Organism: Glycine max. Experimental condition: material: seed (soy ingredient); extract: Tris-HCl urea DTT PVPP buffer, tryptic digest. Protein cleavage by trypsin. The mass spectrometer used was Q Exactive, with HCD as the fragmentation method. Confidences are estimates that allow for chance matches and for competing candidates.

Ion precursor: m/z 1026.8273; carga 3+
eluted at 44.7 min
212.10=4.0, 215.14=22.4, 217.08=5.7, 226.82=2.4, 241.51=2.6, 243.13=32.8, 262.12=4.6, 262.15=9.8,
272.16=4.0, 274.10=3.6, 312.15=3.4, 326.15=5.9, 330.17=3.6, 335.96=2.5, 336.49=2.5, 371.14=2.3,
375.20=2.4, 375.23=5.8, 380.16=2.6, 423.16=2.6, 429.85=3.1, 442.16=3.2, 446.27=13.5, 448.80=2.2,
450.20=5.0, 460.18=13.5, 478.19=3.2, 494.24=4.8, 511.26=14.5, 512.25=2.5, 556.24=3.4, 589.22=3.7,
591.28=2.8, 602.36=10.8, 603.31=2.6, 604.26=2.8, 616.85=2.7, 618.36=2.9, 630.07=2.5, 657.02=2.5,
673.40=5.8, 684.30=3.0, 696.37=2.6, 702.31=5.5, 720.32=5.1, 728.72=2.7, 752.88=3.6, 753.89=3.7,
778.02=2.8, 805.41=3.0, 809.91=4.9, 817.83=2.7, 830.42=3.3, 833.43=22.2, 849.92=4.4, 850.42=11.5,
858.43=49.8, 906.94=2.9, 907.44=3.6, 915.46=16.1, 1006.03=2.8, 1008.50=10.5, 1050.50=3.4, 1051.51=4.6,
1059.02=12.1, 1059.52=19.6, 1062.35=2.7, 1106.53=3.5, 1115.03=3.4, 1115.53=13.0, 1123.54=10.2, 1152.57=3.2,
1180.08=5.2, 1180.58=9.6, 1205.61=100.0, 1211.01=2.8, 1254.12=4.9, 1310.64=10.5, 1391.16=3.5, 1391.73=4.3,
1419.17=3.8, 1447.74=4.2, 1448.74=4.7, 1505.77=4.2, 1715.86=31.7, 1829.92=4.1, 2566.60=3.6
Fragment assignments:
int. NP: 212.10
a2+: 215.14
int. ES: 217.08
b2+: 243.13
int. GGF: 262.12
y2+: 262.15
int. ALS: 272.16
int. SEG: 274.10
b3-H2O+: 312.15
int. NPN: 326.15
b3+: 330.17
int. GGFI: 375.20
y3+: 375.23
y4+: 446.27
int. PNNK[+57.0215]: 511.26
y6+: 602.36
y11++: 603.31
int. PFQC[+57.0215]A: 604.26
y7+: 673.40
b7-H2O+: 702.31
b7+: 720.32
y13++: 752.88
y14++: 809.91
y8+: 833.43
y15-NH3++: 849.92
y15++: 858.43
y16-NH3++: 906.94
y16-NH3++ M+1: 907.44
y16++: 915.46
y17++: 1008.50
y18++: 1059.02
y18++ M+1: 1059.52
y20++: 1180.08
y20++ M+1: 1180.58
y11+: 1205.61
y23++: 1310.64
y15+: 1715.86
y16+: 1829.92
Suggested sequence: IESEGGFIETWNPNNK[+57.0215]PFQC[+57.0215]AGVALSR
Conf.: likely
Other candidates: none
Neutral mass: 3077.460 Da